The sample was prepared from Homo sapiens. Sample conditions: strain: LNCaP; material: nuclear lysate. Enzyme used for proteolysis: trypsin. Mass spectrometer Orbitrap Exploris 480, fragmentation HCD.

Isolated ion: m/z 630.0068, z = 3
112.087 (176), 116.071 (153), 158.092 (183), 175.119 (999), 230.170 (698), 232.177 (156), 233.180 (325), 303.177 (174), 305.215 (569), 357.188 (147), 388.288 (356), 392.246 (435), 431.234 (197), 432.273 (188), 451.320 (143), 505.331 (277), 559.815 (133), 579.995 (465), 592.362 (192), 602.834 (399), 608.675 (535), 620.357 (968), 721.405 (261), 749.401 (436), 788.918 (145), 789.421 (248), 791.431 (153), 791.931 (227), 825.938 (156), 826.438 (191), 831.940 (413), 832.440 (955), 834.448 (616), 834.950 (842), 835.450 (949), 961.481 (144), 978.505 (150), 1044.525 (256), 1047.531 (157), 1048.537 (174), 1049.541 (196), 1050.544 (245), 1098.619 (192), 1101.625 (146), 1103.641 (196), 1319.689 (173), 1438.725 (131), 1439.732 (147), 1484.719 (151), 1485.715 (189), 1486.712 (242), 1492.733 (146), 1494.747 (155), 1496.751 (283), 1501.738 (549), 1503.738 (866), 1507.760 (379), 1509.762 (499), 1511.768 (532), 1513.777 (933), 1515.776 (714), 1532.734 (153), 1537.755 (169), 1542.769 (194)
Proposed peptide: [+304.2071]-SLDEM[+15.9949]EK[+304.2071]QQR
Est. probability: 0.99
Lower-ranked matches: none
Modifications: a TMTpro tag on the N-terminus, oxidation on M5 and a TMTpro tag on K7
Matched intensity: 31%
Bonds covered: 8 of 9
Protein: Splicing factor, proline- and glutamine-rich (SFPQ, P23246)
Organism: Homo sapiens
Precursor neutral mass: 1886.999 Da
Annotated peaks: 112.087 -> immonium R-NH3, 158.092 -> y1-NH3, 175.119 -> y1, 303.177 -> y2, 305.215 -> intact tag, 392.246 -> b1, 431.234 -> y3, 432.273 -> y4++, 505.331 -> b2, 592.362 -> a3, 608.675 -> parent-CH4SO+++, 620.357 -> b3, 721.405 -> a4, 749.401 -> b4, 832.440 -> b5-CH4SO, 961.481 -> b6-CH4SO, 1319.689 -> y8-CH4SO